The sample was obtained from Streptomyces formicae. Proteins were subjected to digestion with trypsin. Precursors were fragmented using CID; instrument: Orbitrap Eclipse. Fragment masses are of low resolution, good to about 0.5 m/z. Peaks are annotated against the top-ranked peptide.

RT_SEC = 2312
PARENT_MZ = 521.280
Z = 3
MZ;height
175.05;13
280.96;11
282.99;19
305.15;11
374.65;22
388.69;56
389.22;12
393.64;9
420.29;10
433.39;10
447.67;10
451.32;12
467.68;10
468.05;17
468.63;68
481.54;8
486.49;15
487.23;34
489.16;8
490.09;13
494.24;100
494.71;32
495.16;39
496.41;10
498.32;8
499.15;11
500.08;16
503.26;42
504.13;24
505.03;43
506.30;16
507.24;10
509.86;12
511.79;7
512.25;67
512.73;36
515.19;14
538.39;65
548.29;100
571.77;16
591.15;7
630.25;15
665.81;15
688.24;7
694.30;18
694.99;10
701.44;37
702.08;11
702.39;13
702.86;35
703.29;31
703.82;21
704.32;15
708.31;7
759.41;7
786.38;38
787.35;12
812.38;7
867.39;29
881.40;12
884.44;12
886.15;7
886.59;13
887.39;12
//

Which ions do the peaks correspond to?
494.24 → y10++
548.29 → a2+
538.39 → b7++
388.69 → b4++
786.38 → y8+
487.23 → y5+
694.30 → b11++
571.77 → y11++
630.25 → b9++ or b3-NH3+
665.81 → b10++
175.05 → y1+
787.35 → y8+ isotope
420.29 → b1+
393.64 → y8++
759.41 → b4-NH3+

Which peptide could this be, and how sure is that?
1. [TMTpro]-DRAEPSDLAAGR (very strong, 99%)

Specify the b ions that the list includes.
b1, b4, b7, b10 and b11.

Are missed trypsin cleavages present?
1 skipped, after R2.